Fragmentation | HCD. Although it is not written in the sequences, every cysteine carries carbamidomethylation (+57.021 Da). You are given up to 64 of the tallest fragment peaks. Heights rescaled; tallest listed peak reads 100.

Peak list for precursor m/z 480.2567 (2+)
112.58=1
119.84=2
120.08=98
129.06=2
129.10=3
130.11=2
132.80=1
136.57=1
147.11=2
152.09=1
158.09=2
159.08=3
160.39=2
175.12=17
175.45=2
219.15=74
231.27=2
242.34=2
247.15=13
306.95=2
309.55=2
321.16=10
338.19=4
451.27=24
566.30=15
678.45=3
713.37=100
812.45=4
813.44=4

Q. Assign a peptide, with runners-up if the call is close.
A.
#1 FVFDIYR | 0.99

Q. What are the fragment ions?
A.
Imm-F 120.08
y1-NH3 158.09
y1 175.12
a2 219.15
b2 247.15
y2-NH3 321.16
y2 338.19
y3 451.27
y4 566.30
y5 713.37
y6 812.45

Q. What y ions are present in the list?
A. y1, y2, y3, y4, y5 and y6.

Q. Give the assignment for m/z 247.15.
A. The ion at m/z 247.15 is b2, corresponding to the first 2 residues (FV), charge 1+.